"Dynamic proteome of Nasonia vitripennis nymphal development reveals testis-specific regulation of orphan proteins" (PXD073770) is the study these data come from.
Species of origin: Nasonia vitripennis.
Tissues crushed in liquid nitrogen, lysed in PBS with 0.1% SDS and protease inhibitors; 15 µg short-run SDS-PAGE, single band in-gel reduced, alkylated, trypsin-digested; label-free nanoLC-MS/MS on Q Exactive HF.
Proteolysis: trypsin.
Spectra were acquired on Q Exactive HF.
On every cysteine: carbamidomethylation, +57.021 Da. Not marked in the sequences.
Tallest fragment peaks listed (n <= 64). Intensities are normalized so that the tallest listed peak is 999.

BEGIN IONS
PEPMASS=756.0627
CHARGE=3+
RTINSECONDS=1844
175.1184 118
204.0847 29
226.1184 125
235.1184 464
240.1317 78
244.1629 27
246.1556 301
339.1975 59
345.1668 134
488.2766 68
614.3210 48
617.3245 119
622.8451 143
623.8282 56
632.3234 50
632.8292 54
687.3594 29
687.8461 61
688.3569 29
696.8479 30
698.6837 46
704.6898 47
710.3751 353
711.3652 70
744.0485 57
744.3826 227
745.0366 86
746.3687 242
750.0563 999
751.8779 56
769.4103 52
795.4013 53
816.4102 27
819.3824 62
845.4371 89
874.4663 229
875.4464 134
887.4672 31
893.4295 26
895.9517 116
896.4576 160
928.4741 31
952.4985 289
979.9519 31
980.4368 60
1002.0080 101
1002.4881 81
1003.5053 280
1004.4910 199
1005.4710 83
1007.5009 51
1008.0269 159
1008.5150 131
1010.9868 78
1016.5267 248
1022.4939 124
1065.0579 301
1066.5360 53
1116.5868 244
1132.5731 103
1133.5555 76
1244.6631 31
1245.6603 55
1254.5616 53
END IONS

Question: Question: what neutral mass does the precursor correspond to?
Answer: 2265.166 Da, where the mass equals 3 times (m/z − 1.00728).

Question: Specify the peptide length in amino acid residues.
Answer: Peptide length = 19 residues.

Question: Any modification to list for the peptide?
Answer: No, none to report.

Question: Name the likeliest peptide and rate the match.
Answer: HPQLTTSQEKLEKEELEAR
Confidence in the match: very high, 99%

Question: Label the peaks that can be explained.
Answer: y1 = 175.12 | y2 = 246.16 | y4 = 488.28 | y5 = 617.32 | y6 = 746.37 | y7 = 874.47 | y8 = 1003.51 | y9 = 1116.59 | y10 = 1244.66 | y10++ = 622.85 | y11++ = 687.36 | y14++ = 845.44 | y15++ = 895.95 | y16++ = 952.50 | y17++ = 1016.53 | y18++ = 1065.06 | y18+++ = 710.38 | b2 = 235.12 | b9 = 1022.49 | b12++ = 696.85 | y10-NH3++ = 614.32 | y17-NH3++ = 1008.03 | b3-H2O = 345.17 | b8-H2O = 875.45 | b9-H2O = 1004.49 | b9-NH3 = 1005.47 | b10-H2O = 1132.57 | b10-NH3 = 1133.56 | b11-H2O = 1245.66 | b11-NH3++ = 623.83 | b12-H2O++ = 687.85 | b14-H2O++ = 816.41 | b17-H2O++ = 1002.01 | b17-NH3++ = 1002.49 | parent-H2O+++ = 750.06 | int(PQ) = 226.12 | y15++ isotope = 896.46